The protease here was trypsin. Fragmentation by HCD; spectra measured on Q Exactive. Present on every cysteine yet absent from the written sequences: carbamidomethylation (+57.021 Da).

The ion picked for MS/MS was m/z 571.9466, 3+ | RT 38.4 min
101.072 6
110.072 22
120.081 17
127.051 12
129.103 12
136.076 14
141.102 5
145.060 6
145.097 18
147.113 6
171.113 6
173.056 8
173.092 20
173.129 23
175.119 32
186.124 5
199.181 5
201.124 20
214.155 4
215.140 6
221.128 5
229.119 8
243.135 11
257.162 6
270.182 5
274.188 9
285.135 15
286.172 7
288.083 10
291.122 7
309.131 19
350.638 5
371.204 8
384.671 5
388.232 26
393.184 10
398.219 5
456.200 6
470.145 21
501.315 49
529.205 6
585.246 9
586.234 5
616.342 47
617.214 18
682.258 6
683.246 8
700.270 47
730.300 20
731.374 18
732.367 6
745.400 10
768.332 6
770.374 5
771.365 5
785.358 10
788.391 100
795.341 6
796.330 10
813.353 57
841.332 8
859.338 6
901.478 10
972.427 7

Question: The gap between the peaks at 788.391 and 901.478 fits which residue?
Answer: Between the peaks lies a gap of 113.087, matching leucine or isoleucine (L/I), for which the residue mass is 113.084.

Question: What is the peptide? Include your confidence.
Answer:
  NGHFEDLLGDDINVR, very high, 99%

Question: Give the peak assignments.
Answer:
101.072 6 n/a
110.072 22 immonium H
120.081 17 immonium F
127.051 12 n/a
129.103 12 n/a
136.076 14 n/a
141.102 5 n/a
145.060 6 internal GD-CO
145.097 18 n/a
147.113 6 n/a
171.113 6 internal LG
173.056 8 internal GD
173.092 20 n/a
173.129 23 n/a
175.119 32 y1
186.124 5 n/a
199.181 5 n/a
201.124 20 internal DL-CO
214.155 4 n/a
215.140 6 n/a
221.128 5 n/a
229.119 8 internal DL
243.135 11 n/a
257.162 6 y2-NH3
270.182 5 n/a
274.188 9 y2
285.135 15 internal HF
286.172 7 n/a
288.083 10 internal GDD
291.122 7 b3-H2O
309.131 19 b3
350.638 5 b6++
371.204 8 y3-NH3
384.671 5 n/a
388.232 26 y3
393.184 10 n/a
398.219 5 n/a
456.200 6 b4
470.145 21 n/a
501.315 49 y4
529.205 6 internal HFED
585.246 9 b5
586.234 5 n/a
616.342 47 y5
617.214 18 n/a
682.258 6 b6-H2O
683.246 8 b6-NH3
700.270 47 b6
730.300 20 n/a
731.374 18 y6
732.367 6 n/a
745.400 10 n/a
768.332 6 n/a
770.374 5 y7-H2O
771.365 5 y7-NH3
785.358 10 a7
788.391 100 y7
795.341 6 b7-H2O
796.330 10 b7-NH3
813.353 57 b7
841.332 8 n/a
859.338 6 n/a
901.478 10 y8
972.427 7 n/a

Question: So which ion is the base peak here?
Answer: Peak m/z 788.391 -> y7: the last 7 residues (GDDINVR), charge 1+.

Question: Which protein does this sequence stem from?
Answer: Cartilage acidic protein 1 isoform X1 (LOC106591788, A0A1S3QEX0), residues 166 to 180; number of other genes with the same peptide: 1.

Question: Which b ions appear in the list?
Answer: b3, b4, b5, b6 and b7.

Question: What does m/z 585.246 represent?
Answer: m/z 585.246 represents b5, namely the first 5 residues (NGHFE), charge 1+.